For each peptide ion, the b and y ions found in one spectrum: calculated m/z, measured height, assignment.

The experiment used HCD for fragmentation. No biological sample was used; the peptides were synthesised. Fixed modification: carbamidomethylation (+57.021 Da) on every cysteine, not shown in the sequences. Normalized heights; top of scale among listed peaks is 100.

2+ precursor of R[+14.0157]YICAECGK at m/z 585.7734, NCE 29
- (807.382 100) "b6"
- (364.165 67) "y3"
- (204.134 44) "y2"
- (967.412 36) "b7"
- (1024.434 36) "b8"
- (678.339 28) "b5"
- (147.113 20) "y1"
- (607.302 17) "b4"
- (447.271 11) "b3"
- (493.208 8) "y4"
- (724.275 8) "y6"
- (564.245 7) "y5"
- (1000.423 6) "y8"
- (304.155 5) "b4^2"
- (339.673 3) "b5^2"
- (404.195 3) "b6^2"
- (334.187 2) "b2"
- (837.359 2) "y7"

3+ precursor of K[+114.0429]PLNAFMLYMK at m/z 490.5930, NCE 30
- (685.341 100) "y5"
- (638.362 97) "b5"
- (554.301 64) "y4"
- (441.217 48) "y3"
- (278.153 40) "y2"
- (567.325 35) "b4"
- (785.430 29) "b6"
- (832.410 21) "y6"
- (147.113 20) "y1"
- (453.282 12) "b3"
- (916.471 8) "b7"
- (319.685 6) "b5^2"
- (340.198 6) "b2"
- (277.654 5) "y4^2"
- (284.166 5) "b4^2"
- (1029.555 5) "b8"
- (343.174 4) "y5^2"
- (416.708 3) "y6^2"

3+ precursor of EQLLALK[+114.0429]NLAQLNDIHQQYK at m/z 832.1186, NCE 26
- (1006.040 100) "y16^2"
- (1062.582 63) "y17^2"
- (970.521 59) "y15^2"
- (913.979 41) "y14^2"
- (258.108 33) "b2"
- (1119.124 32) "y18^2"
- (371.193 22) "b3"
- (792.910 21) "y13^2"
- (1045.506 21) "y8"
- (1158.590 19) "y9"
- (816.436 17) "y6"
- (703.352 16) "y5"
- (310.176 10) "y2"
- (579.799 10) "y9^2"
- (147.113 9) "y1"
- (643.828 9) "y10^2"
- (484.277 8) "b4"
- (555.314 8) "b5"
- (1286.649 8) "y10"

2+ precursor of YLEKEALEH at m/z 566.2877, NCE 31
- (156.077 100) "y1"
- (855.421 68) "y7"
- (277.155 46) "b2"
- (484.756 39) "y8^2"
- (726.378 35) "y6"
- (598.283 28) "y5"
- (976.499 28) "b8"
- (285.119 21) "y2"
- (469.241 20) "y4"
- (428.214 16) "y7^2"
- (847.456 13) "b7"
- (398.203 10) "y3"
- (406.197 10) "b3"
- (363.693 8) "y6^2"
- (734.372 8) "b6"
- (968.505 8) "y8"
- (663.335 7) "b5"
- (534.292 5) "b4"

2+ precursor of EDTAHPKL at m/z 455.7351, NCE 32
- (357.250 100) "y3"
- (260.197 28) "y2"
- (666.393 26) "y6"
- (494.309 24) "y4"
- (132.102 23) "y1"
- (781.420 18) "y7"
- (779.368 16) "b7"
- (245.077 13) "b2"
- (333.700 12) "y6^2"
- (390.188 12) "b7^2"
- (565.346 12) "y5"
- (391.214 9) "y7^2"
- (247.658 6) "y4^2"
- (554.221 6) "b5"

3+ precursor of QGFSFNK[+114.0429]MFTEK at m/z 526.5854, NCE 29
- (524.271 100) "y4"
- (655.312 100) "y5"
- (377.203 51) "y3"
- (147.113 30) "y1"
- (506.250 25) "y7^2"
- (276.155 20) "y2"
- (449.229 18) "y6^2"
- (897.450 16) "y6"
- (579.784 14) "y8^2"
- (623.300 14) "y9^2"
- (681.299 12) "b6"
- (1011.493 12) "y7"
- (333.156 5) "b3"
- (186.087 4) "b2"
- (328.160 4) "y5^2"
- (696.834 4) "y10^2"
- (725.345 4) "y11^2"
- (262.639 3) "y4^2"
- (567.256 3) "b5"
- (420.188 2) "b4"
- (1245.593 2) "y9"

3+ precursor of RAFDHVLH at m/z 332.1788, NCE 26
- (490.241 100) "b4"
- (156.077 82) "y1"
- (314.154 42) "b5^2"
- (253.148 31) "y4^2"
- (269.161 29) "y2"
- (627.300 26) "b5"
- (368.229 22) "y3"
- (375.214 20) "b3"
- (228.146 12) "b2"
- (363.688 10) "b6^2"
- (505.288 5) "y4"
- (420.230 4) "b7^2"
- (310.661 3) "y5^2"
- (384.195 2) "y6^2"
- (419.714 2) "y7^2"
- (620.315 2) "y5"
- (726.368 2) "b6"

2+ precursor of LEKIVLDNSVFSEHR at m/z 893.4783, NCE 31
- (1302.644 100) "y11"
- (1203.575 97) "y10"
- (484.313 78) "b4"
- (1090.491 70) "y9"
- (975.464 43) "y8"
- (772.415 41) "y13^2"
- (583.381 36) "b5"
- (1415.728 36) "y12"
- (371.229 29) "b3"
- (175.119 27) "y1"
- (312.178 24) "y2"
- (861.421 21) "y7"
- (675.321 19) "y5"
- (243.134 13) "b2"
- (528.253 13) "y4"
- (696.465 13) "b6"
- (774.389 11) "y6"
- (811.492 8) "b7"
- (441.220 6) "y3"
- (836.936 6) "y14^2"
- (651.826 5) "y11^2"
- (1543.823 5) "y13"
- (708.367 3) "y12^2"

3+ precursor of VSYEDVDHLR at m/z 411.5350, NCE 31
- (883.427 100) "y7"
- (754.384 92) "y6"
- (425.262 57) "y3"
- (540.289 56) "y4"
- (639.357 41) "y5"
- (187.108 25) "b2"
- (442.217 22) "y7^2"
- (523.749 22) "y8^2"
- (175.119 21) "y1"
- (567.265 19) "y9^2"
- (288.203 14) "y2"
- (377.696 11) "y6^2"
- (320.182 10) "y5^2"
- (213.135 5) "y3^2"

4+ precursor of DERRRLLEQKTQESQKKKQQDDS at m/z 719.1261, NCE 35
- (596.302 100) "y10^2"
- (848.411 100) "y7"
- (590.647 67) "b14^3"
- (676.031 67) "b16^3"
- (713.400 67) "b11^2"
- (841.950 67) "b13^2"
- (106.050 33) "y1"
- (561.636 33) "b13^3"
- (633.333 33) "b15^3"
- (718.729 33) "b17^3"

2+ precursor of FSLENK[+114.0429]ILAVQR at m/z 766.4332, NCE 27
- (473.283 100) "y4"
- (586.367 95) "y5"
- (1055.632 74) "y8"
- (699.451 70) "y6"
- (649.383 54) "y10^2"
- (303.178 50) "y2"
- (1184.675 44) "y9"
- (402.246 42) "y3"
- (175.119 37) "y1"
- (941.589 37) "y7"
- (833.415 33) "b6"
- (946.499 33) "b7"
- (1059.583 33) "b8"
- (692.899 28) "y11^2"
- (528.320 19) "y8^2"
- (592.841 19) "y9^2"
- (1229.689 19) "b10"
- (477.234 17) "b4"
- (235.108 14) "b2"
- (348.192 12) "b3"

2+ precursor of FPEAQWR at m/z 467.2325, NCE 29
- (393.698 100) "y6^2"
- (689.337 40) "y5"
- (560.294 26) "y4"
- (786.389 21) "y6"
- (245.128 6) "b2"
- (175.119 5) "y1"
- (489.257 5) "y3"
- (361.198 4) "y2"
- (374.171 3) "b3"

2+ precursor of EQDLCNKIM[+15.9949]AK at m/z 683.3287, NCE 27
- (880.438 100) "y7"
- (1108.549 86) "y9"
- (554.778 70) "y9^2"
- (365.185 56) "y3"
- (218.150 55) "y2"
- (497.265 44) "y8^2"
- (618.807 44) "y10^2"
- (993.522 43) "y8"
- (720.407 41) "y6"
- (373.135 40) "b3"
- (258.108 33) "b2"
- (478.269 30) "y4"
- (147.113 28) "y1"
- (1001.472 27) "b8"
- (1219.545 21) "b10"
- (1148.507 20) "b9"
- (606.364 17) "y5"
- (486.219 15) "b4"
- (440.723 5) "y7^2"
- (574.757 5) "b9^2"
- (646.250 5) "b5"
- (888.388 4) "b7"